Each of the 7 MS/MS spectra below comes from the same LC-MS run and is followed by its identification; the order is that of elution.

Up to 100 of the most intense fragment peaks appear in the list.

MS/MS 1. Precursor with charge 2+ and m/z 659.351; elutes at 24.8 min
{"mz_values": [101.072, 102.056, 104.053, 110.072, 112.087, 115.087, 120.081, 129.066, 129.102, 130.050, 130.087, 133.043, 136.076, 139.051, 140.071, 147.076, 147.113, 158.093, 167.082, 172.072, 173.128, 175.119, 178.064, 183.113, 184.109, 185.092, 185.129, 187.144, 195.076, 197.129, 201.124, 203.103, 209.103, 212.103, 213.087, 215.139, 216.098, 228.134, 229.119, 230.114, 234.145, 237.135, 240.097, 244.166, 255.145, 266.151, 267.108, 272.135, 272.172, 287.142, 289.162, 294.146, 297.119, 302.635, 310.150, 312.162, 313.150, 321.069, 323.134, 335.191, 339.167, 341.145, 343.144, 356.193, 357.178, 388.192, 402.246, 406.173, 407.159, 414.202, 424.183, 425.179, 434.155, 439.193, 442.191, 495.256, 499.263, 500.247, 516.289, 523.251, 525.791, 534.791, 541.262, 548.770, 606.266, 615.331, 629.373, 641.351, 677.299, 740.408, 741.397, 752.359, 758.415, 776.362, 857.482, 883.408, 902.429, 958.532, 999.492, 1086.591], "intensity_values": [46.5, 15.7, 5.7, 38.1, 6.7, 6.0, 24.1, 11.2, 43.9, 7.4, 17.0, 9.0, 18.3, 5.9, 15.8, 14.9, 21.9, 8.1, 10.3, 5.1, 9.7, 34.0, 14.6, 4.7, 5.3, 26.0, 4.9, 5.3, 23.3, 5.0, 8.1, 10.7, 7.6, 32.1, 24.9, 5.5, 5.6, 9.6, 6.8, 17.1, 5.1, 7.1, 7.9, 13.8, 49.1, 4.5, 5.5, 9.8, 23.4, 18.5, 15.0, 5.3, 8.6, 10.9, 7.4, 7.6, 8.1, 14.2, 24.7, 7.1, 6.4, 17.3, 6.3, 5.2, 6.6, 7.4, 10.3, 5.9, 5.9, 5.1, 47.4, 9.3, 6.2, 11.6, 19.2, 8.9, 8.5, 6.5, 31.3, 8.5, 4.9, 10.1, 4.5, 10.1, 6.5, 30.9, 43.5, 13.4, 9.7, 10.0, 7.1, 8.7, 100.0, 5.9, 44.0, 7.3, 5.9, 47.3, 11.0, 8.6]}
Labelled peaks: y1 (175.119) | y2 (289.162) | y3 (402.246) | y4 (516.289) | y5 (629.373) | y6 (758.415) | y7 (857.482) | y8 (958.532) | y9 (1086.591) | y1-NH3 (158.093) | y2-NH3 (272.135) | y4-NH3 (499.263) | y6-H2O (740.408) | y9-H2O 2+ (534.791) | b2-H2O (213.087) | b3-H2O (341.145) | b4-H2O (442.191) | b5-H2O (541.262) | a1 (102.056) | a2 (203.103) | int ELN-H2O (339.167) | int ELN (357.178) | Imm-Q (101.072) | Imm-R-NH3 (112.087)
Likeliest peptide: ETQTVELNINR as its M+1 isotope, high
Modifications: none | Matched intensity: 37% | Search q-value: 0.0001 | Protein match: Dynein intermediate chain (EmuJ_000131500, A0A087VYY4) | Residues: 117-127 | Measured neutral mass: 1316.687 Da (M+1 peak)

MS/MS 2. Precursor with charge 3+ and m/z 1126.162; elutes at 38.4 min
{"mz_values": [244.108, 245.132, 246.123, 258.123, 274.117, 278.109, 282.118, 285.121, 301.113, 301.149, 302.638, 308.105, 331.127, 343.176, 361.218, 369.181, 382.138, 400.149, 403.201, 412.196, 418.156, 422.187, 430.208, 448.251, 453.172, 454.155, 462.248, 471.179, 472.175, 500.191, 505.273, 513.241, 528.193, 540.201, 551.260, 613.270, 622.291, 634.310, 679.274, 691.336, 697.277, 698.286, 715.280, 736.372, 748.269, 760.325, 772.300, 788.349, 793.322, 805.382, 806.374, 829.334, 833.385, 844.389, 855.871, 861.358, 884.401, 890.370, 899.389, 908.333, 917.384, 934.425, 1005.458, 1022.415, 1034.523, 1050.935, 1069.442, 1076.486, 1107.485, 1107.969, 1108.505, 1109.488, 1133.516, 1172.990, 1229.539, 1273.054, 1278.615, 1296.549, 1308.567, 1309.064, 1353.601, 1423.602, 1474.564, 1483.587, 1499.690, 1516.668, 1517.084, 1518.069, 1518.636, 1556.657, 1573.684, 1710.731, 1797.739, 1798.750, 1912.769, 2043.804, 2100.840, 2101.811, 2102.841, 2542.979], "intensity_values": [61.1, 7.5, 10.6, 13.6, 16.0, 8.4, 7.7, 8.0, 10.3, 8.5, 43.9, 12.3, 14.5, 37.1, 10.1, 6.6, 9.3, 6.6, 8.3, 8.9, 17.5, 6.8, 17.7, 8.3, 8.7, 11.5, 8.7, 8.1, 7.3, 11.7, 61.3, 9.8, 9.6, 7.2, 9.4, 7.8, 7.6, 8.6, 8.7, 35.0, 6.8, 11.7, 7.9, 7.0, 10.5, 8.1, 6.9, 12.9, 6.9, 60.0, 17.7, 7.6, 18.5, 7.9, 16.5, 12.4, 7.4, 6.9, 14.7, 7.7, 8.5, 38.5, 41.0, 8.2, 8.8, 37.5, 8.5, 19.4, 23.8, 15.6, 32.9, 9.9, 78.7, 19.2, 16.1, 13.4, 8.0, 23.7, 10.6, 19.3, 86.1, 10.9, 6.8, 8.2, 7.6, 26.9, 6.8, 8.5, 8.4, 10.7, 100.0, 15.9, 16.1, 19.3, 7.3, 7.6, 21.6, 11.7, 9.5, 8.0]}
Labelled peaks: y3 (361.218) | y4 (448.251) | y5 (505.273) | y6 (634.310) | y7 (691.336) | y8 (805.382) | y8 2+ (403.201) | y9 (934.425) | y10 (1005.458) | y11 (1076.486) | y12 (1133.516) | y14 (1353.601) | y15 (1516.668) | y16 (1573.684) | y17 (1710.731) | y17 2+ (855.871) | y18 2+ (899.389) | y19 (1912.769) | y20 2+ (1022.415) | y21 (2100.840) | y21 2+ (1050.935) | y22 2+ (1107.485) | y23 2+ (1172.990) | y24 2+ (1229.539) | y25 2+ (1273.054) | y26 2+ (1308.567) | b3 (343.176) | b4 (430.208) | b7 (760.325) | y8-NH3 (788.349) | y9-NH3 (917.384) | y16-NH3 (1556.657) | y18-H2O 2+ (890.370) | b4-H2O (412.196) | b5-H2O (513.241) | int GW (244.108) | int LM (245.132) | int WS-CO (246.123) | int WS (274.117) | int SHG (282.118) | int NDA (301.113) | int STND (418.156) | y26 2+ isotope (1309.064)
Likeliest peptide: VGWSTNDASLMLGMDSHGYGYGAAENGEGSSVR as its M+1 isotope, very high
Modifications: none | Matched intensity: 63% | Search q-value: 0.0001 | Protein match: SPRY domain containing protein (EmuJ_000446700, A0A068XYB7) | Residues: 642-674 | Measured neutral mass: 3375.464 Da (M+1 peak)

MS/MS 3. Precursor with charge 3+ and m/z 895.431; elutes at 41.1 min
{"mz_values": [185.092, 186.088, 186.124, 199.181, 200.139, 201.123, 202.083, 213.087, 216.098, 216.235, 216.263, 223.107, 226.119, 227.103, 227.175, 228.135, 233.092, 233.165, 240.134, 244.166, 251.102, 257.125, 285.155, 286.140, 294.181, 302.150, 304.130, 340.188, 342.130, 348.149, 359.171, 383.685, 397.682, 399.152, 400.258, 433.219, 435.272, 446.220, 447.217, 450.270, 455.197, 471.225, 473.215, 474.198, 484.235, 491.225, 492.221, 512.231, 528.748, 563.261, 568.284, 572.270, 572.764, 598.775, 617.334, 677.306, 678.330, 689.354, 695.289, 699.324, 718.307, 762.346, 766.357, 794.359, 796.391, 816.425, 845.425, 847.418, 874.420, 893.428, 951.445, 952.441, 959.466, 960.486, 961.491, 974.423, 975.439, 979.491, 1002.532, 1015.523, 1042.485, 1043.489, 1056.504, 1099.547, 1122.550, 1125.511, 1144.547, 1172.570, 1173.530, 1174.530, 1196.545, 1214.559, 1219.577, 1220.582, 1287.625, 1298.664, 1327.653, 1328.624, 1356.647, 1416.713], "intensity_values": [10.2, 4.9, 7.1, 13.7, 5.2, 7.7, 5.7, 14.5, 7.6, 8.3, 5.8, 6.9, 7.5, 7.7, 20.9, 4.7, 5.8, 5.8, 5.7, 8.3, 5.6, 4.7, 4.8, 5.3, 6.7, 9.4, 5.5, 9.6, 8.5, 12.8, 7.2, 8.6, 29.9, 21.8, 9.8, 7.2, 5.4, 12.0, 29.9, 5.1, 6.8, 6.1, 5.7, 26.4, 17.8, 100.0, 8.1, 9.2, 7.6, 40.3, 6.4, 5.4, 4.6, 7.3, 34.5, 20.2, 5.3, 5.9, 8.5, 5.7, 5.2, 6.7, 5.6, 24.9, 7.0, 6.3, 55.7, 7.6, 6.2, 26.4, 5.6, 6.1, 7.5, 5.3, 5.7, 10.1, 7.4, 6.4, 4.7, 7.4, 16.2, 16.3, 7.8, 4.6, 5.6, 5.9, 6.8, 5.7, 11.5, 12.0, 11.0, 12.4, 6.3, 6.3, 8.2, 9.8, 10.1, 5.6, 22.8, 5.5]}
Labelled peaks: y5 (617.334) | y7 (845.425) | y9 (1015.523) | y12 (1356.647) | b6 (695.289) | b6 2+ (348.149) | b7 (794.359) | b7 2+ (397.682) | b8 (893.428) | b8 2+ (447.217) | b9 2+ (528.748) | b10 2+ (572.270) | b11 (1214.559) | b12 (1327.653) | b10-H2O (1125.511) | b10-H2O 2+ (563.261) | b11-H2O (1196.545) | b11-H2O 2+ (598.775) | b18-H2O 2+ (959.466) | int PEL (340.188) | int PDE (342.130) | int PDEG (399.152) | int PMPE (455.197) | int MPEL (471.225) | int PMPEL (568.284) | int PMPELM (699.324)
Likeliest peptide: HGSHEFVVYSAIPDEGIPMPELMK as its M+1 isotope, high
Modifications: none | Matched intensity: 38% | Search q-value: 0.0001 | Protein match: phenylalanine--tRNA ligase (EmuJ_001147900, A0A068YFX1) | Residues: 69-92 | Measured neutral mass: 2683.271 Da (M+1 peak)

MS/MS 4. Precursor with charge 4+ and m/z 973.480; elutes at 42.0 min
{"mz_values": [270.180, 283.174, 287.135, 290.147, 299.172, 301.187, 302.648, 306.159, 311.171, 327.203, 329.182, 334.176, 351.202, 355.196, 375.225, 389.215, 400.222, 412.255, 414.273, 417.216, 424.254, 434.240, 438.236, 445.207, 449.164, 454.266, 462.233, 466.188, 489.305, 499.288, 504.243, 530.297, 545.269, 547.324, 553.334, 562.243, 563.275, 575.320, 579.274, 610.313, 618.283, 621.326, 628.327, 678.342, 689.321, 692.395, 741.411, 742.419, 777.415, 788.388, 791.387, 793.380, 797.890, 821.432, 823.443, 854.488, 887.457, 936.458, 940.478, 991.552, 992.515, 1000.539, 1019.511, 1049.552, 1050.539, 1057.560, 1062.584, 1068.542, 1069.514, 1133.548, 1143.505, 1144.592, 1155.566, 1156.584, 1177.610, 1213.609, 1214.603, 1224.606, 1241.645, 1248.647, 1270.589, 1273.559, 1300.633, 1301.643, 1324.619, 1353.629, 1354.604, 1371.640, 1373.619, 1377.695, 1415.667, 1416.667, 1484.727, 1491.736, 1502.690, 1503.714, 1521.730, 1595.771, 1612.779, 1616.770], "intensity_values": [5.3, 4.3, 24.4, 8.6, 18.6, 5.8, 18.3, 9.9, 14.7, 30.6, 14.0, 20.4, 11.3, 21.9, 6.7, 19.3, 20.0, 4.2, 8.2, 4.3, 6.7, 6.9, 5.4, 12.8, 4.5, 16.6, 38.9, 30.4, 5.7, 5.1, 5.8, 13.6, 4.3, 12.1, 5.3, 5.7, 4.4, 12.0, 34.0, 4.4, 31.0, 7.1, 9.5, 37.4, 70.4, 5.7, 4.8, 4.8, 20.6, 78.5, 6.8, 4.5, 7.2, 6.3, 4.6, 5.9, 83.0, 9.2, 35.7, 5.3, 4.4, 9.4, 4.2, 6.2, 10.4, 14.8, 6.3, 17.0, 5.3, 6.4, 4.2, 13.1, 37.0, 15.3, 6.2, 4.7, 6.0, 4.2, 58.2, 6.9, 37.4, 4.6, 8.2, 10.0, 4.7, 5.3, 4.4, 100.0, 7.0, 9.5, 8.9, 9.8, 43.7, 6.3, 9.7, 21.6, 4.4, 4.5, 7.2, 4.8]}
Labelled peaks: y2 (290.147) | y3 (389.215) | y4 (504.243) | y5 (618.283) | y6 (689.321) | y7 (788.388) | y8 (887.457) | y9 (1000.539) | y10 (1057.560) | y11 (1144.592) | y12 (1241.645) | y12 2+ (621.326) | b3 (287.135) | b4 (400.222) | b5 (499.288) | b6 (628.327) | b7 (741.411) | b8 (854.488) | b9 (991.552) | b10 (1062.584) | b11 (1177.610) | b12 (1248.647) | b13 (1377.695) | b14 (1491.736) | y12-NH3 (1224.606) | b6-H2O (610.313) | b21-H2O 2+ (1133.548) | int GIV (270.180) | int PSGI (355.196) | int AQLV (412.255) | int PSGIV (454.266) | int PSGIVV (553.334) | b7 isotope (742.419)
Likeliest peptide: SAQLVELLHADAENKFTDVDSYAEPSGIVVANDVDR as its M+3 isotope, high; else SAQLVELLHADAEN[Deamidated]KFTDVDSYAEPSGIVVANDVDR as its M+2 isotope, very low
Modifications: none | Matched intensity: 39% | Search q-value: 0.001 | Protein match: tRNA (cytosine(34)-C(5))-methyltransferase (EmuJ_000210000, A0A087W1D2) | Residues: 168-203 | Measured neutral mass: 3889.891 Da (M+3 peak)

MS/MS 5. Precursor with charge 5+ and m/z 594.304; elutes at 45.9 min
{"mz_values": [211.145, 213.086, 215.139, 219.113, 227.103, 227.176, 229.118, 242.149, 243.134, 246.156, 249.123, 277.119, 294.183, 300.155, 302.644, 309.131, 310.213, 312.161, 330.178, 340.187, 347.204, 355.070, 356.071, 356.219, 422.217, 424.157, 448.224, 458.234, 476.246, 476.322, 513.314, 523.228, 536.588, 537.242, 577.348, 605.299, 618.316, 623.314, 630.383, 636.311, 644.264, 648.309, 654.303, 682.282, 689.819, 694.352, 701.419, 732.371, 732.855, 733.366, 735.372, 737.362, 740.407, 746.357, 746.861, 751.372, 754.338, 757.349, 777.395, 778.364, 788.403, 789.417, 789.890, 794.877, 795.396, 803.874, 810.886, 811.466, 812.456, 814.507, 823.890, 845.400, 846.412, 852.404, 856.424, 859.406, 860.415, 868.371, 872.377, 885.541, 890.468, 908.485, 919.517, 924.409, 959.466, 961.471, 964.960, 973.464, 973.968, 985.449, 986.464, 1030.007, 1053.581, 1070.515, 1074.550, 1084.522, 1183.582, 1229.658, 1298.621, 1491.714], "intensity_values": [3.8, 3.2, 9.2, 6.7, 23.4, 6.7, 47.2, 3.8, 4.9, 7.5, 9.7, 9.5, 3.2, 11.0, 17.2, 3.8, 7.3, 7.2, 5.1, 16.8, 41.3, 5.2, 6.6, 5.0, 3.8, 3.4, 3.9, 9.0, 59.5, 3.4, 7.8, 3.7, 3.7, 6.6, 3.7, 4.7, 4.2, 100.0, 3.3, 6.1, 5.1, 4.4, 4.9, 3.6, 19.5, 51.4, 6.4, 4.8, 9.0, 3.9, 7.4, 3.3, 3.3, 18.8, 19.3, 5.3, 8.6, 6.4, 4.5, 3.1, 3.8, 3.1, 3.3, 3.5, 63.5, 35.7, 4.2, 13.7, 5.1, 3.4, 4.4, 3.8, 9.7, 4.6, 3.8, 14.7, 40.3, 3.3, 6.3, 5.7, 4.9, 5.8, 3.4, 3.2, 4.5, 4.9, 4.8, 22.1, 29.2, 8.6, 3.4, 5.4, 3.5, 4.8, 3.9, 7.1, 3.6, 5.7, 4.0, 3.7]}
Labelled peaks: y2 (246.156) | y3 (347.204) | y4 (476.246) | y5 (623.314) | y5 2+ (312.161) | y6 (694.352) | y7 (795.396) | y8 (908.485) | b2 (229.118) | b3 (300.155) | b8 (872.377) | b9 (985.449) | b10 (1084.522) | b11 (1183.582) | b12 (1298.621) | b14 2+ (746.861) | b15 2+ (803.874) | b16 2+ (860.415) | b18 2+ (973.464) | b19 2+ (1030.007) | y3-NH3 (330.178) | y4-H2O (458.234) | y5-H2O (605.299) | y7-H2O (777.395) | y8-H2O (890.468) | y11-H2O (1229.658) | b15-H2O 2+ (794.877) | b18-NH3 2+ (964.960) | int IP (211.145) | int LT (215.139) | int AF (219.113) | int PE (227.103) | int LL (227.176) | int EL (243.134) | int FE-CO (249.123) | int FE (277.119) | int GHN (309.131) | int IPE (340.187) | int ELL (356.219) | int GHNI (422.217) | int DGHN (424.157) | b18 2+ isotope (973.968)
Likeliest peptide: VEAFGC[Carbamidomethyl]HAIVVDGHNIPELLTAFETAR as its M+1 isotope, very high
Modifications: carbamidomethylation on C6 | Matched intensity: 69% | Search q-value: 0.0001 | Measured neutral mass: 2966.484 Da (M+1 peak)

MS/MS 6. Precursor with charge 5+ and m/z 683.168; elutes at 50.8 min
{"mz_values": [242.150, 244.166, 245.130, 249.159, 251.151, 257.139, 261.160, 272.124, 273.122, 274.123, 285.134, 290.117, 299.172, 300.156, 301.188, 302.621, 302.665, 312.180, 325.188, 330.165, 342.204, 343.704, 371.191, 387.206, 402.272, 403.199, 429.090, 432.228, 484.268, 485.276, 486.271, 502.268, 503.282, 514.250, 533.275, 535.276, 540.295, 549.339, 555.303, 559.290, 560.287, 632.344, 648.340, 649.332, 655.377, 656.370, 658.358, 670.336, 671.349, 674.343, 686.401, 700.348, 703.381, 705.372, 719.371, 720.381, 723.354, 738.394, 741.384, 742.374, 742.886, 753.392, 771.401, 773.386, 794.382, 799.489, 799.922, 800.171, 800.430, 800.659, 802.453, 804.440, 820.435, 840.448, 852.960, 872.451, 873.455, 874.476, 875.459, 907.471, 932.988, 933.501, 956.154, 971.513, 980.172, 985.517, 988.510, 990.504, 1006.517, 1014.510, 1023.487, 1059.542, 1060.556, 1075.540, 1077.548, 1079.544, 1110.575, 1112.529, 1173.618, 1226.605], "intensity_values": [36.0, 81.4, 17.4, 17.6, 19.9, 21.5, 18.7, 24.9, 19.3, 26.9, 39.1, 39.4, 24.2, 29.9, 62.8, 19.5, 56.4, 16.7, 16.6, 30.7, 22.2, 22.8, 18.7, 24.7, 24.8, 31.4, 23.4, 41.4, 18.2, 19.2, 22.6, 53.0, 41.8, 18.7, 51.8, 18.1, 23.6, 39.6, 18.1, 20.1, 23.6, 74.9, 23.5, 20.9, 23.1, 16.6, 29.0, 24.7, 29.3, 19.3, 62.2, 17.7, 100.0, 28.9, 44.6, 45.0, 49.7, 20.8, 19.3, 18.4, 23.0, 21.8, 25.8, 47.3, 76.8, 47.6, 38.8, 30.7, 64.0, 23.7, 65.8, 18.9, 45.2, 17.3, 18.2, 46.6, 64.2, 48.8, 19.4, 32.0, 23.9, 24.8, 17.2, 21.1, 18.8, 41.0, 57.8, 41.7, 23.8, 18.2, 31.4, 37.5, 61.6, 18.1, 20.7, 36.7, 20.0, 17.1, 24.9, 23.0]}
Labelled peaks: y4 (402.272) | y5 (549.339) | y6 (686.401) | y6 2+ (343.704) | y7 (799.489) | y15 2+ (932.988) | y16 2+ (1006.517) | b3 (330.165) | b6 (671.349) | b9 (985.517) | b17-H2O 2+ (971.513)
Likeliest peptide: TIDLLDKDALTSLFHEFKFDYVIHFAALK as its M+1 isotope, high
Modifications: none | Matched intensity: 11% | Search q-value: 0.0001 | Protein match: UDP-glucose 4-epimerase (EmuJ_000984800, A0A068YIL7) | Residues: 63-91 | Measured neutral mass: 3410.804 Da (M+1 peak)

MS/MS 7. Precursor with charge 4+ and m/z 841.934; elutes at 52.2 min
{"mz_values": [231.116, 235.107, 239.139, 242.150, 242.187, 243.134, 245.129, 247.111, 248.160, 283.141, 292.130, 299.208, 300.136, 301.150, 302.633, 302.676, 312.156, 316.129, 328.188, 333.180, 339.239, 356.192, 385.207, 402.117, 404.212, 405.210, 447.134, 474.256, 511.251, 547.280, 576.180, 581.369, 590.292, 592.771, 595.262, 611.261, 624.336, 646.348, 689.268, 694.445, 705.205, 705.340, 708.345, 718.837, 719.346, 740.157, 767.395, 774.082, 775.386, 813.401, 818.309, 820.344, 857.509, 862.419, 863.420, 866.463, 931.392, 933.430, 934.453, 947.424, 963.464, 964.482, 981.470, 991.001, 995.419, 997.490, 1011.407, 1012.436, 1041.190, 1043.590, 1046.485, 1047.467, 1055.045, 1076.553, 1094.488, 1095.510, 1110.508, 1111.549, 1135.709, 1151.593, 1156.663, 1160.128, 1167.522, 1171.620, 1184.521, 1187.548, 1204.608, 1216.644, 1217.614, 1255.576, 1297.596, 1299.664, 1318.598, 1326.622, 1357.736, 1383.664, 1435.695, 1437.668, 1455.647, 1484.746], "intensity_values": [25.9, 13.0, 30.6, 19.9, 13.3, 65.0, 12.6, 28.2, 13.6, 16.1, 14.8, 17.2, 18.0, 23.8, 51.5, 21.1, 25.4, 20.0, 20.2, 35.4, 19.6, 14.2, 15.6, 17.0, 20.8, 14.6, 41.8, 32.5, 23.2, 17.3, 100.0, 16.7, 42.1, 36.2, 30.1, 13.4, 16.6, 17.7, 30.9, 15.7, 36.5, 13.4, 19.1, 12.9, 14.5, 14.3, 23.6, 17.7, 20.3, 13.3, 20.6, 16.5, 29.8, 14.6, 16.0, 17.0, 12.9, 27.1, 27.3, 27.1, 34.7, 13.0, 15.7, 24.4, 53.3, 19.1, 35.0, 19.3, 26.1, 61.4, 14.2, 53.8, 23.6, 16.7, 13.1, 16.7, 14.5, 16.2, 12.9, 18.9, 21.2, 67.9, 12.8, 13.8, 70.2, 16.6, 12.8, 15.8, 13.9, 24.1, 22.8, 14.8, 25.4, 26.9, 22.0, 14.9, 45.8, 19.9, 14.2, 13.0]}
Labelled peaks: y3 (333.180) | y4 (404.212) | y5 (590.292) | y7 (820.344) | y8 (933.430) | y9 (1047.467) | y10 (1184.521) | y10 2+ (592.771) | y11 (1297.596) | y14 2+ (813.401) | y16 2+ (934.453) | y17 2+ (991.001) | y18 2+ (1055.045) | y20 2+ (1160.128) | b2 (243.134) | b9 (1046.485) | b21 2+ (1216.644) | y10-NH3 (1167.522) | y20-NH3 2+ (1151.593) | int PLK (339.239) | int PLKLEI (694.445)
Likeliest peptide: LECLECEILPLKLEITNLIHNLDDWAGEK, very high
Modifications: none | Matched intensity: 27% | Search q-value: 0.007 | Protein match: Aldehyde dehydrogenase (A0A068Y8L2) | Residues: 53-81 | Measured neutral mass: 3363.707 Da

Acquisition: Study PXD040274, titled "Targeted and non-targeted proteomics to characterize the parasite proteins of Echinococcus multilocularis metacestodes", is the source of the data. Derived from Echinococcus multilocularis. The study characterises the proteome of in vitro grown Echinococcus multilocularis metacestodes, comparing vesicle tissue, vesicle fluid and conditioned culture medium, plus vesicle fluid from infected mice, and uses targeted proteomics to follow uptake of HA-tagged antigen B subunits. Sample details: material: metacestode vesicle tissue; method: nanoLC C18, Q Exactive, data-dependent label-free. The protease here was trypsin. The peptide ions were fragmented by HCD.